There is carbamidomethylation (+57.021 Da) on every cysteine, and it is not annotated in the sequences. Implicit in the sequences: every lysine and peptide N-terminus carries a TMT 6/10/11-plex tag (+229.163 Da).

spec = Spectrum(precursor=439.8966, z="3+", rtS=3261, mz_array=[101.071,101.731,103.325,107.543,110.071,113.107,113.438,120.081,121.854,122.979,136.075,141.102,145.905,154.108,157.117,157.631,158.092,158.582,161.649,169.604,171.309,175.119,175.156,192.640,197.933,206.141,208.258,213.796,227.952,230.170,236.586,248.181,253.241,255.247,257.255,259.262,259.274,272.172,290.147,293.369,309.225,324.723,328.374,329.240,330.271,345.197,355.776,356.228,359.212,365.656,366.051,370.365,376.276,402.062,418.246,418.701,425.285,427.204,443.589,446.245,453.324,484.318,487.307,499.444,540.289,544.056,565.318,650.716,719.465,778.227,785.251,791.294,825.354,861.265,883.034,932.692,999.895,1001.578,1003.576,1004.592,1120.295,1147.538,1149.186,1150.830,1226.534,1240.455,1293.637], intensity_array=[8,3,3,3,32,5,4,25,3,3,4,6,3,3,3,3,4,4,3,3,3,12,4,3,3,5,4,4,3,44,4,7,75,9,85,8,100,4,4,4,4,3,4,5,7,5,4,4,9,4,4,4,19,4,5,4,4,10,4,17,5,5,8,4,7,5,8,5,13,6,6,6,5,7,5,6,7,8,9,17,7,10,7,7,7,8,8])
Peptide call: ESFGQLHDR
P(correct): 98%
Backbone bonds with an ion: 6 of 8
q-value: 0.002
Species: Mytilus galloprovincialis
Observed mass: 1316.668 Da
Peaks accounted for: 101.071 -> imm(Q); 110.071 -> imm(H); 120.081 -> imm(F); 158.092 -> y(1)-NH3; 175.119 -> y(1); 230.170 -> intact tag; 290.147 -> y(2); 359.212 -> b(1); 418.246 -> a(2); 427.204 -> y(3); 446.245 -> b(2); 540.289 -> y(4); 565.318 -> a(3)

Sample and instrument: The origin of the sample is Mytilus galloprovincialis. Conditions of this sample: run type: fraction series; material: gills; mixed conditions: control, solvent control (acetone) and TDCPP 10 µg/L at 7 and 28 days; extract: high pH reversed-phase peptide fraction; fraction: fraction 5. The protease used was trypsin. The instrument used was LTQ Orbitrap Elite.